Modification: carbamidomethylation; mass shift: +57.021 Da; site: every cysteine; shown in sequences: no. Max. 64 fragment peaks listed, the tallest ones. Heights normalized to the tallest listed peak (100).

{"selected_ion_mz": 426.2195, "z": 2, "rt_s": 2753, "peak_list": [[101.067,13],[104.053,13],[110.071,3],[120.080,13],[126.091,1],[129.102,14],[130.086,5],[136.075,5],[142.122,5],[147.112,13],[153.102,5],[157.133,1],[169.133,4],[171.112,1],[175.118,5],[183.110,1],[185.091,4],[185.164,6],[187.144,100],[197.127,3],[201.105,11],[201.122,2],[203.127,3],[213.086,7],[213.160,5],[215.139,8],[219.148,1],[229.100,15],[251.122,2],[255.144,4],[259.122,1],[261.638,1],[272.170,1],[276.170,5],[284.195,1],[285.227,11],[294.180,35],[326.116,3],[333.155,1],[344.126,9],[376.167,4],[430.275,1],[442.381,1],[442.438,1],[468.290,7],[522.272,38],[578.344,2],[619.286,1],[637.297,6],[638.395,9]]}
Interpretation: TLDPMFK
ID confidence: 0.90
PTMs: none | Chemical formula: C39H62N8O11S | Monoisotopic mass: 850.4259 Da | Intensity explained: 74% | Bond coverage: 4 of 6 | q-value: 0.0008 | Measured neutral mass: 850.424 Da
Matched peaks:
immonium M	104.053
immonium F	120.080
y1-H2O	129.102
y1-NH3	130.086
y1	147.112
int DP-CO	185.091
a2	187.144
b2-H2O	197.127
int PM-CO	201.105
int DP	213.086
b2	215.139
int PM	229.100
y4++	261.638
y2-H2O	276.170
y2	294.180
int DPM	344.126
int PMF	376.167
y4	522.272
y5-H2O	619.286
y5	637.297

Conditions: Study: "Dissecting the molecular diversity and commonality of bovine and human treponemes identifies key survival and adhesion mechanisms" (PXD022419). Proteins were cut into peptides with trypsin. Acquisition instrument: Q Exactive.